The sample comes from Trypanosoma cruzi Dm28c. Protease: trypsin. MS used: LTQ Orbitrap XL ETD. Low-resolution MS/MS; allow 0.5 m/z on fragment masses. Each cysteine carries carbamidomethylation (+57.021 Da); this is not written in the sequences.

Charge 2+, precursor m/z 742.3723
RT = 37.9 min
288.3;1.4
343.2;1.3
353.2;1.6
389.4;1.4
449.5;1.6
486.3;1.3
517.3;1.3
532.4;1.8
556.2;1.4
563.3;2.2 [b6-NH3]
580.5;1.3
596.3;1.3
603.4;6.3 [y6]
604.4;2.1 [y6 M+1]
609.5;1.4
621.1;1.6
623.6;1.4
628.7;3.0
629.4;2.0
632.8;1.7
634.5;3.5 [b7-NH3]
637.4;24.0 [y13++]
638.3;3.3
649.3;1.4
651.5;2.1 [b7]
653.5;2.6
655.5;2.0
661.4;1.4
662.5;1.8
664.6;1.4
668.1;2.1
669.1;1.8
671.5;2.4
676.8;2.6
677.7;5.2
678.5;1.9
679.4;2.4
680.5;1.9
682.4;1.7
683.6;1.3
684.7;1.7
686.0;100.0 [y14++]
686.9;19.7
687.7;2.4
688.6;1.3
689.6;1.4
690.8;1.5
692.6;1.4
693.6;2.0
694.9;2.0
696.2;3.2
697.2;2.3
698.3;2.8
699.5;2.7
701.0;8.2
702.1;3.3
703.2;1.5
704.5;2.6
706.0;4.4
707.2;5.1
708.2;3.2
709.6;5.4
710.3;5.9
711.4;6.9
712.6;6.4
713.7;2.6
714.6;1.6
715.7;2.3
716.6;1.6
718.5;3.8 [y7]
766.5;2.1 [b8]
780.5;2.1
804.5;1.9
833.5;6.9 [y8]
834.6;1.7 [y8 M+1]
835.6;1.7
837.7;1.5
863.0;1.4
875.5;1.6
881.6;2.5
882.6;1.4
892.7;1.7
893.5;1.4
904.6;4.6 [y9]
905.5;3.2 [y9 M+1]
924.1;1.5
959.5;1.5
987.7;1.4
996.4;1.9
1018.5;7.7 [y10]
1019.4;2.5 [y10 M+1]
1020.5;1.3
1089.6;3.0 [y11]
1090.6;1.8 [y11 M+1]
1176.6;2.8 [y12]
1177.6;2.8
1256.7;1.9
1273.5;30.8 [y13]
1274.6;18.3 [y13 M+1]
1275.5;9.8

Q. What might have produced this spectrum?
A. {"LPPSANADDAANSLK": "almost certain"}

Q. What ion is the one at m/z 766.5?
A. The peak at m/z 766.5 is b8: the first 8 residues (LPPSANAD), charge 1+.

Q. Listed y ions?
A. y6, y7, y8, y9, y10, y11, y12, y13 and y14.